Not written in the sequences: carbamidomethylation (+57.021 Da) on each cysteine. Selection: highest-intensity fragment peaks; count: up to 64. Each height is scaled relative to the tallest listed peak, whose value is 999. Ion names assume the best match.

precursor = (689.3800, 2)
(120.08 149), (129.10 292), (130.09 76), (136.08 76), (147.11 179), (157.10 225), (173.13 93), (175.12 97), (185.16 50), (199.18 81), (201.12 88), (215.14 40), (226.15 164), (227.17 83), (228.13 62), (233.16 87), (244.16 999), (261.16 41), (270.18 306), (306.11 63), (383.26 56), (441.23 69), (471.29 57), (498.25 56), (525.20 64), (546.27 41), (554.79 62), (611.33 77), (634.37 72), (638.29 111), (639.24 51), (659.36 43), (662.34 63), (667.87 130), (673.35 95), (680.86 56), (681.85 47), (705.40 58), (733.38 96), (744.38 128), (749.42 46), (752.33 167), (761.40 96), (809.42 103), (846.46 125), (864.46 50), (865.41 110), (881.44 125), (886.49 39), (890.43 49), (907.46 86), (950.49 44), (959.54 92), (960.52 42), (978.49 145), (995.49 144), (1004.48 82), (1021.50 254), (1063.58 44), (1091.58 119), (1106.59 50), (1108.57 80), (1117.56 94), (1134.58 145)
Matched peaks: y1+ 147.11 | y2+ 244.16 | y4+ 471.29 | y6+ 673.35 | y7+ 744.38 | y8+ 881.44 | y8++ 441.23 | y9+ 995.49 | y9++ 498.25 | y10+ 1108.57 | y10++ 554.79 | y11++ 611.33 | b1+ 157.10 | b2+ 270.18 | b3+ 383.26 | b5+ 634.37 | b6+ 705.40 | b8+ 907.46 | b9+ 1021.50 | b10+ 1134.58 | y1-NH3+ 130.09 | y2-H2O+ 226.15 | y10-NH3++ 546.27 | b8-NH3+ 890.43 | b9-NH3+ 1004.48 | b10-NH3+ 1117.56 | a1+ 129.10 | a10+ 1106.59 | parent-NH3++ 680.86 | int(LL-CO) 199.18 | int(LL) 227.17 | int(LN) 228.13
Leading candidate: [+43.0058]-LLLNHASDNIPK
Confidence: 90%
PTMs: carbamylation on the N-terminus; Calculated mass: 1376.7412 Da; Intensity explained: 63%; Protein's organism: Homo sapiens; Observed mass: 1376.745 Da; Residues the ladder does not order: S7-D8

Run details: The sample material stems from Homo sapiens. Experimental condition: run type: fraction series; strain: HEK293; material: cells; dose: 1 mg peptide; fraction: 03. Cleaved with trypsin. Fragmentation | HCD.